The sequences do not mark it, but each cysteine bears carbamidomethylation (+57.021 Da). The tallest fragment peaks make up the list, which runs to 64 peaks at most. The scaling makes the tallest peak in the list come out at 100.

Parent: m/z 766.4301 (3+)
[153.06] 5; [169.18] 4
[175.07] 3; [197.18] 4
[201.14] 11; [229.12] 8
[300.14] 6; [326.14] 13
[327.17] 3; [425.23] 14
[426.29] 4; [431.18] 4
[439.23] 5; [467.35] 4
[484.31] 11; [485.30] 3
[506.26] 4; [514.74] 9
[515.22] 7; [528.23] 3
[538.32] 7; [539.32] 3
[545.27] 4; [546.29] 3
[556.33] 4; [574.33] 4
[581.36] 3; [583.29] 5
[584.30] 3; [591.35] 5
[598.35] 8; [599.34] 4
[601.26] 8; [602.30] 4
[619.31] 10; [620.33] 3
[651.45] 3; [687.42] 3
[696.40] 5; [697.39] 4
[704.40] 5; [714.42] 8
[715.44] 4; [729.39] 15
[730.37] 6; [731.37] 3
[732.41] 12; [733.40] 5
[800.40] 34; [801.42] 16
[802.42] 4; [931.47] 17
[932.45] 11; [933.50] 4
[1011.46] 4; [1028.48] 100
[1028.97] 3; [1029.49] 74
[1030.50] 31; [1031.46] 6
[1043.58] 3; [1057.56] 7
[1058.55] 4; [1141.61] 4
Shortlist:
1. LGSTFLLPVEVIPMAMNPVIR, high
Modifications: none
Precursor mass error: -0.1 ppm
Bond coverage: 12 of 20
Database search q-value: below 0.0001
Protein: Ribose-5-phosphate isomerase A (rpiA, Q111U2)
Residues: 135-155
Neutral mass: 2296.268 Da
Assignments:
| m/z | ion |
|---|---|
| 153.06 | b2-H2O |
| 175.07 | y1 |
| 484.31 | y4 |
| 485.30 | y4 iso1 |
| 506.26 | b5 |
| 514.74 | y9++ |
| 581.36 | y5-NH3 |
| 591.35 | a6 |
| 598.35 | y5 |
| 599.34 | y5 iso1 |
| 619.31 | b6 |
| 620.33 | b6 iso1 |
| 714.42 | b7-H2O |
| 715.44 | b7-H2O iso1 |
| 729.39 | y6 |
| 730.37 | y6 iso1 |
| 732.41 | b7 |
| 733.40 | b7 iso1 |
| 800.40 | y7 |
| 801.42 | y7 iso1 |
| 931.47 | y8 |
| 932.45 | y8 iso1 |
| 1028.48 | y9 |
| 1057.56 | b10 |
| 1058.55 | b10 iso1 |
| 1141.61 | y10 |

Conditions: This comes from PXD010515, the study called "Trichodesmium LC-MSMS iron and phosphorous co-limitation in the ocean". Source species: Trichodesmium erythraeum IMS101. The sample: strain: IMS101. Enzyme: trypsin. Instrument used: Orbitrap Fusion. Fragment tolerance: 0.5 m/z.